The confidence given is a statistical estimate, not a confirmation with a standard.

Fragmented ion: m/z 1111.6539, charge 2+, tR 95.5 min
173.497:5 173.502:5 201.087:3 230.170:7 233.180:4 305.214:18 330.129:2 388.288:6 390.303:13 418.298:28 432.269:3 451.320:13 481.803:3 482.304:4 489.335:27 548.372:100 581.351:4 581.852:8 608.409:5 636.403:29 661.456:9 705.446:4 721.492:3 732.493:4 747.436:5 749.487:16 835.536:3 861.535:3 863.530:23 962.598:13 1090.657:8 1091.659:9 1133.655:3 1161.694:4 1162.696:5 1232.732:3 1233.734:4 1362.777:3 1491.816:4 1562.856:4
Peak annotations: 451.320 y1, 548.372 y2, 661.456 y3, 732.493 y4, 861.535 y5, 418.298 b1, 489.335 b2, 636.403 b3, 749.487 b4, 863.530 b5, 962.598 b6, 1090.657 b7, 1161.694 b8, 1232.732 b9, 390.303 a1, 608.409 a3, 721.492 a4, 835.536 a5, 201.087 int AE, 330.129 int AEE, 305.214 tag ion, 1091.659 b7 iso1, 1162.696 b8 iso1, 1233.734 b9 iso1
Putative IDs:
1. [TMTpro]-LAFLNVQAAEEALPK[TMTpro]: high, 99%
PTMs: a TMTpro tag on the N-terminus and a TMTpro tag on K15; Molecular formula: C90[13C]14H170N20[15N]4O28; Monoisotopic mass: 2221.2967 Da; Intensity explained: 83%; Cleavages seen: 14 of 14; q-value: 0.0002; Source protein: Glycerol-3-phosphate dehydrogenase, mitochondrial (Gpd2, P35571); Location: 558-572; Taxon: Rattus norvegicus; Stretches of unproven order: none

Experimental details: Species: Rattus norvegicus. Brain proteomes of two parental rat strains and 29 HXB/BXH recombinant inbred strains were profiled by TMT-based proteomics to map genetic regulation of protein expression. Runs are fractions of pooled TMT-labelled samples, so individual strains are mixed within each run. Experimental condition: material: whole brain. Peptides were generated by digestion with trypsin. Run on Orbitrap Fusion, fragmented with HCD.